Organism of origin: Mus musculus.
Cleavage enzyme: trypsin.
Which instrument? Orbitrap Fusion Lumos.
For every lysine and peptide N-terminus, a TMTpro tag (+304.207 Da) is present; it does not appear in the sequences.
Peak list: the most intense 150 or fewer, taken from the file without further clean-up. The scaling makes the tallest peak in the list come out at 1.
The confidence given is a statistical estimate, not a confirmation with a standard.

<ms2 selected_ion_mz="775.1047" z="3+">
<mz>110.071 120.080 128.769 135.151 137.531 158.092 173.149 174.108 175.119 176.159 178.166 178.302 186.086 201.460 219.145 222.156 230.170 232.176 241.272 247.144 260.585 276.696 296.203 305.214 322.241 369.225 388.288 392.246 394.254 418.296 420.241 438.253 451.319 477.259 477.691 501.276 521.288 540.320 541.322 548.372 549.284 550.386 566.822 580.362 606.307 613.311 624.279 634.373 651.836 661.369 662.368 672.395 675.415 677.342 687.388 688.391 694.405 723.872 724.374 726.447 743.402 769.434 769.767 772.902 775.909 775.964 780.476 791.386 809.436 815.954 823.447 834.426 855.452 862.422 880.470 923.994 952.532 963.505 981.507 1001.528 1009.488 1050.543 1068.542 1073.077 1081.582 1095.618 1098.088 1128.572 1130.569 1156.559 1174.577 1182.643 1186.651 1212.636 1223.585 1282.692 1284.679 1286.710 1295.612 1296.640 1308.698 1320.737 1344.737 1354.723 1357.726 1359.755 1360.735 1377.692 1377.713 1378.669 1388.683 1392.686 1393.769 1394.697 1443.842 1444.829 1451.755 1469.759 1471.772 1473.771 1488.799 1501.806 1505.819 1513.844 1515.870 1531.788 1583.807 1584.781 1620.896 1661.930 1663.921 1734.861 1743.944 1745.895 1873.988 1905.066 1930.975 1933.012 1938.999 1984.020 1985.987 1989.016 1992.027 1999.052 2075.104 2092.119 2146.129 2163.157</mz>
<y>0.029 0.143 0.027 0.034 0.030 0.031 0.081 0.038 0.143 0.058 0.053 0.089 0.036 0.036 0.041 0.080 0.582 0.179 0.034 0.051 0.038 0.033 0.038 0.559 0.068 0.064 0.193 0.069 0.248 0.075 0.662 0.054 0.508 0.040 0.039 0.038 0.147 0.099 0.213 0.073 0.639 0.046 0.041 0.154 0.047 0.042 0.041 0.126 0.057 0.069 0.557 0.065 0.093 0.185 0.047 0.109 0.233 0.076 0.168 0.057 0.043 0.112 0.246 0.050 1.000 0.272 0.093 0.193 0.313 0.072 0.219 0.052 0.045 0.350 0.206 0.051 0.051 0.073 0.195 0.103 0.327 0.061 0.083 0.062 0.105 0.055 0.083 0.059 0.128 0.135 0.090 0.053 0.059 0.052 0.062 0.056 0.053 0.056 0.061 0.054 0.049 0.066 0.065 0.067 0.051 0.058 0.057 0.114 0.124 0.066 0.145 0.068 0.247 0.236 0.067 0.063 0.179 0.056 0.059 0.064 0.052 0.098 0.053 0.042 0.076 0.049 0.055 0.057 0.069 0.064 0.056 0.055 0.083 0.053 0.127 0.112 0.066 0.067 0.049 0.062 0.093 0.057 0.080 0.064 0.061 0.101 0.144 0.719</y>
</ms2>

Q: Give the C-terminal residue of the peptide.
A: Lysine (K)

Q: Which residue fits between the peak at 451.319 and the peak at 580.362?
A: Spacing 129.043 -> glutamate (E), residue mass 129.043.

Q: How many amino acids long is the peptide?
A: A total of 12 residues.

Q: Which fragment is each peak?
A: 451.319 is y1 +K, 580.362 is y2 +E, 694.405 is y3 +N, 823.447 is y4 +E, 1661.930 is y9, 952.532 is y11^2+ +EI, 420.241 is b1 +D, 549.284 is b2 +E, 662.368 is b3 +I, 809.436 is b4 +F, 880.470 is b5 +A, 1068.542 is b7 +TS, 1743.944 is b10 +KEN, 963.505 is b6-H2O, 1050.543 is b7-H2O, 392.246 is a1, 521.288 is a2, 634.373 is a3, 769.434 is parent-NH3^3+, 120.080 is immonium F, 305.214 is cleaved tag, 135.151 is reporter, 769.767 is parent-NH3^3+ iso1

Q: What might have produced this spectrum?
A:
1. DEIFATSKENEK [0.99]

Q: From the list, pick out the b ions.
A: b1, b2, b3, b4, b5, b7 and b10.

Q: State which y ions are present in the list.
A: y1, y2, y3, y4, y9 and y11.

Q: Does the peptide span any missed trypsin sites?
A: 1 missed, following K8.

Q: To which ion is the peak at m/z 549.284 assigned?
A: Ion b2 is the peak at m/z 549.284: the first 2 residues (DE), charge 1+.